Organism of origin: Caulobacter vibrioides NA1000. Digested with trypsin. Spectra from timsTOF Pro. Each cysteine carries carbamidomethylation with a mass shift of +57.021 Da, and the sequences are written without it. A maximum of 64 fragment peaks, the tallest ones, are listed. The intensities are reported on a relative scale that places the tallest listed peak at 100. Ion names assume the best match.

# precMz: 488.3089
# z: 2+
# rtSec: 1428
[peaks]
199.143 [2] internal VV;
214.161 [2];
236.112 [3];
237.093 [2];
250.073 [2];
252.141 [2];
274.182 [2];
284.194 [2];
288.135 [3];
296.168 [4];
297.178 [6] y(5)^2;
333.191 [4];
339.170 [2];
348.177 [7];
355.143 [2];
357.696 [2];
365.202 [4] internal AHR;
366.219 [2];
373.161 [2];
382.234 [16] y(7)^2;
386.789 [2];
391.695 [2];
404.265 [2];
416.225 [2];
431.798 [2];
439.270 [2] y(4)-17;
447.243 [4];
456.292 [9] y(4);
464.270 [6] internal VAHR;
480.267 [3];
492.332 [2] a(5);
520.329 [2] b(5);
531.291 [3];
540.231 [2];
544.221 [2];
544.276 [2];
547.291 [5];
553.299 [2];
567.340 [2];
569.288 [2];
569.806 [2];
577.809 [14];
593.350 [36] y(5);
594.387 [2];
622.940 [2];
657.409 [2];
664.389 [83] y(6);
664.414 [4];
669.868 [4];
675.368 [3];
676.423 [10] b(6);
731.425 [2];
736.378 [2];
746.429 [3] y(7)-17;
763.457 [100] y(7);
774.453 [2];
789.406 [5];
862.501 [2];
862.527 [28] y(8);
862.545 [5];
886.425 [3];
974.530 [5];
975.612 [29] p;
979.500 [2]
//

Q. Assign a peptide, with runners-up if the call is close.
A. {"IVVAHRPAL": "99%"}